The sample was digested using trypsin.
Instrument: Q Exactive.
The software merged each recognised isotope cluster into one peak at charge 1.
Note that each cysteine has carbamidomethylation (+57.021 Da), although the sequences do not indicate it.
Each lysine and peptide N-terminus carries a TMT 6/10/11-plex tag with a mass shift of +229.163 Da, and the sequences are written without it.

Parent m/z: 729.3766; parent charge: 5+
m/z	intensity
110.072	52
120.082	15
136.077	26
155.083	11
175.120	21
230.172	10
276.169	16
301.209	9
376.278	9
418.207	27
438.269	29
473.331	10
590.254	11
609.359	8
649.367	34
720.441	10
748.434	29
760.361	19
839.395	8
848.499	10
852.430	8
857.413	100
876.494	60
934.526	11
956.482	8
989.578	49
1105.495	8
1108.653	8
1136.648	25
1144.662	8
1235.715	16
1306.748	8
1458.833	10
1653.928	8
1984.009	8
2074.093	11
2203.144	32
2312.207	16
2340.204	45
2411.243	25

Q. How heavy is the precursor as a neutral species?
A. The expression (m/z − 1.00728) × 5 evaluates to 3641.847 Da.

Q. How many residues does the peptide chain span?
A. 32 residues in total.

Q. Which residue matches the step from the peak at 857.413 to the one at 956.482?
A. The gap amounts to 99.069; the matching residue is valine (V) at residue mass 99.068.

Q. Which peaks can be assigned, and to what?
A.
| m/z | ion |
|---|---|
| 110.072 | immonium H |
| 120.082 | immonium F |
| 136.077 | immonium Y |
| 155.083 | int. PG |
| 175.120 | y1 |
| 230.172 | whole tag |
| 301.209 | b1 |
| 418.207 | y4 |
| 438.269 | b2 |
| 590.254 | y6 |
| 609.359 | b9-H2O^2 |
| 649.367 | b4 |
| 720.441 | a5 |
| 748.434 | b5 |
| 760.361 | y8 |
| 848.499 | a6 |
| 857.413 | y9 |
| 876.494 | b6 |
| 956.482 | y10 |
| 989.578 | b7 |
| 1108.653 | a8 |
| 1136.648 | b8 |
| 1235.715 | b9 |
| 1306.748 | b10 |
| 2074.093 | b17 |
| 2203.144 | b18 |
| 2312.207 | a19 |
| 2340.204 | b19 |
| 2411.243 | b20 |

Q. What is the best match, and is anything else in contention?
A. AHPNVQLFVASLDSHLDEHAYIVPGLGDAGDR [99%]

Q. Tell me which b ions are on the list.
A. b1, b2, b4, b5, b6, b7, b8, b9, b10, b17, b18, b19 and b20.

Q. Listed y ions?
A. y1, y4, y6, y8, y9 and y10.